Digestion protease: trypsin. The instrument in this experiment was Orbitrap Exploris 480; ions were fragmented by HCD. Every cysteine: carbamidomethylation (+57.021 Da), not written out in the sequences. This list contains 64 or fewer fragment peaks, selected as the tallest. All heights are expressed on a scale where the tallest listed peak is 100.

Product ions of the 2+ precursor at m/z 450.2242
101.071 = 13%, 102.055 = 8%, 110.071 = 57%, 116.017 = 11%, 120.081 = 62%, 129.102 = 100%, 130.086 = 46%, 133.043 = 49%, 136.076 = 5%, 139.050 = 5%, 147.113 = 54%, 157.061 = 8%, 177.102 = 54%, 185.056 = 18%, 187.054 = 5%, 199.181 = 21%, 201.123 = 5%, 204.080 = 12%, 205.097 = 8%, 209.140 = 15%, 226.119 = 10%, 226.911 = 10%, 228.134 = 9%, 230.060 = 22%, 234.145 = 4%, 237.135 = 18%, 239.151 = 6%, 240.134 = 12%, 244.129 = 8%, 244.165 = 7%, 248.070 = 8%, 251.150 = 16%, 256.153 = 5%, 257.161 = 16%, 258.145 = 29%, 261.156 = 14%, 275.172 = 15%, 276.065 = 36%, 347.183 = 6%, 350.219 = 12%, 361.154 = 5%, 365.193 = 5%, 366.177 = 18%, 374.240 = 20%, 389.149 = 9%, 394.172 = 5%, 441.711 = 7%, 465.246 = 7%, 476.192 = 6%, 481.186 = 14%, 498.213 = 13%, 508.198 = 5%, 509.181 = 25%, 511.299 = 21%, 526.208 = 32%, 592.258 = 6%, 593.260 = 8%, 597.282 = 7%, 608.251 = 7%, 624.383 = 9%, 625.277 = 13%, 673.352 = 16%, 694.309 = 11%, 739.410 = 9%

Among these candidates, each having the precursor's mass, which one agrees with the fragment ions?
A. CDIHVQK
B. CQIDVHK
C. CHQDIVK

Best fit: A

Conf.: confident
Fragment matches: {"imm. Q": 101.071, "imm. H": 110.071, "y(1)-H2O": 129.102, "y(1)-NH3": 130.086, "a(1)": 133.043, "y(1)": 147.113, "a(2)": 248.070, "y(4)++": 256.153, "y(2)-H2O": 257.161, "y(2)-NH3": 258.145, "y(2)": 275.172, "b(2)": 276.065, "internal-IHV": 350.219, "a(3)": 361.154, "internal-HVQ": 365.193, "internal-DIH": 366.177, "y(3)": 374.240, "b(3)": 389.149, "prec-NH3++": 441.711, "internal-DIHV": 465.246, "a(4)": 498.213, "b(4)-H2O": 508.198, "y(4)": 511.299, "b(4)": 526.208, "a(5)": 597.282, "y(5)": 624.383, "b(5)": 625.277, "y(6)": 739.410}